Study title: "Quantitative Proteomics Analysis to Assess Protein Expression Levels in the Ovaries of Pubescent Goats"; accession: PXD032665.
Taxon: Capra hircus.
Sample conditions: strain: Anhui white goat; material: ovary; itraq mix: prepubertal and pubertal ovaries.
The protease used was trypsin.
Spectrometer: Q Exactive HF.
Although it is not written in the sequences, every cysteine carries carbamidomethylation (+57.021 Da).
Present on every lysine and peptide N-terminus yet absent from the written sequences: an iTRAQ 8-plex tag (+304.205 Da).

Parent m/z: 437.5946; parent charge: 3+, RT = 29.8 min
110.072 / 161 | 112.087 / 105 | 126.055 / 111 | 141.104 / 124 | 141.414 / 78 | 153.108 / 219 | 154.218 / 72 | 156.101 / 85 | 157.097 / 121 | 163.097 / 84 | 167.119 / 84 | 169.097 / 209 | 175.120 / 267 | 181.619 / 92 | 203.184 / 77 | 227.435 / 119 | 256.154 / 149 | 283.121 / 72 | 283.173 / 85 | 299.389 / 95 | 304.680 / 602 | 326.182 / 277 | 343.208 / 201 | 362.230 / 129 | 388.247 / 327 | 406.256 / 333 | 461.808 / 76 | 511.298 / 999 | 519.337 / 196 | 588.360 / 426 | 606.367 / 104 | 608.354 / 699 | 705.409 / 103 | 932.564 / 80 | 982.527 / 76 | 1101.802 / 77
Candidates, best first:
1. TLSPPPAPAR, 99%
Molecular formula: C52[13C]7H99N16[15N]O16 | Error: -3.1 ppm | Protein: Apolipoprotein C-IV (APOC4, A0A8C2RN15) | Residues: 152-161 | Organism: Capra hircus
Assigned peaks: 511.298 -> y5, 608.354 -> y6, 304.680 -> y6(2+), 588.360 -> b3-H2O, 406.256 -> b1, 326.182 -> y3-NH3, 175.120 -> y1, 169.097 -> int. PA, 343.208 -> y3, 519.337 -> b2, 256.154 -> y5(2+), 141.104 -> int. PA-CO, 112.087 -> imm(R-NH3), 606.367 -> b3, 705.409 -> y7